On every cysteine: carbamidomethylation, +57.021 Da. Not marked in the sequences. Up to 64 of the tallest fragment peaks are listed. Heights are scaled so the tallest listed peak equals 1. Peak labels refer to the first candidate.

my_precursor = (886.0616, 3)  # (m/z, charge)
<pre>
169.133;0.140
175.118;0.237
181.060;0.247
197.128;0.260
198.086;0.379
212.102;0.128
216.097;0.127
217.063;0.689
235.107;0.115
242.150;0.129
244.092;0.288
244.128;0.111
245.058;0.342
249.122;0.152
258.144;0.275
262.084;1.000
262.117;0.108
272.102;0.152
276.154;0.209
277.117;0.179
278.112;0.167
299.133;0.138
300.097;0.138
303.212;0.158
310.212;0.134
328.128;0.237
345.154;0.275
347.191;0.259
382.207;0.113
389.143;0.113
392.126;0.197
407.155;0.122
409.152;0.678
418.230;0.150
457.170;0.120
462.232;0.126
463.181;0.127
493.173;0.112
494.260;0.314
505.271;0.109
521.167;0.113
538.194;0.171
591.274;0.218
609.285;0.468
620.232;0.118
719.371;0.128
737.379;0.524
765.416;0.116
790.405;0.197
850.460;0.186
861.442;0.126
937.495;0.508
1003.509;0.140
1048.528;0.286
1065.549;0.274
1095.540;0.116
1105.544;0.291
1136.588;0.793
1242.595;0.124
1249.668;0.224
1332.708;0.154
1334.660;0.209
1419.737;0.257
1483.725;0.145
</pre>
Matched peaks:
ion	m/z
y2 +EK	276.154
y3 +A	347.191
y4 +F	494.260
y5 +D	609.285
y6 +K	737.379
y7 +I	850.460
y8 +S	937.495
y9 +Q	1065.549
y10 +A	1136.588
y11 +I	1249.668
y13 +SM(ox)	1483.725
b2 +M(ox)N	262.084
b3 +F	409.152
b4 +E	538.194
y2-H2O	258.144
y5-H2O	591.274
y6-H2O	719.371
y9-NH3	1048.528
y12-CH4SO	1332.708
y13-CH4SO	1419.737
b2-CH4SO	198.086
b2-NH3	245.058
b3-CH4SO	345.154
b3-NH3	392.126
b4-NH3	521.167
internal-QS	216.097
internal-NE	244.092
internal-KD	244.128
internal-FE-CO	249.122
internal-NF	262.117
internal-FE	277.117
internal-YN	278.112
internal-EYN-H2O	389.143
internal-EYN	407.155
internal-KDFA	462.232
internal-DFAE	463.181
Top candidate: M(ox)NFEYNETQSM(ox)IAQSIKDFAEK
Est. probability: 0.99
Modifications: oxidation on M1 and oxidation on M11; Chemical formula: C114H174N28O41S2; Precursor error: -7.6 ppm; Share of listed intensity explained: 67%; Cleavages seen: 14 of 21; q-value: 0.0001; Protein match: Cyclohex-1-ene-1-carbonyl-CoA dehydrogenase (Fjoh_1932, A5FIK9); Protein positions: 1-22

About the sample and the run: Sample organism: Flavobacterium johnsoniae UW101. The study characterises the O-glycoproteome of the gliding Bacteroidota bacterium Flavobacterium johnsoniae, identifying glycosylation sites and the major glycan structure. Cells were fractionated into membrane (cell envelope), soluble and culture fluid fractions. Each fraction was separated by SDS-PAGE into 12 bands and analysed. Experimental condition: strain: UW101; material: soluble fraction; extract: SDS-PAGE gel bands, trypsin digest. Digestion was done with trypsin. The instrument was Orbitrap Fusion Lumos.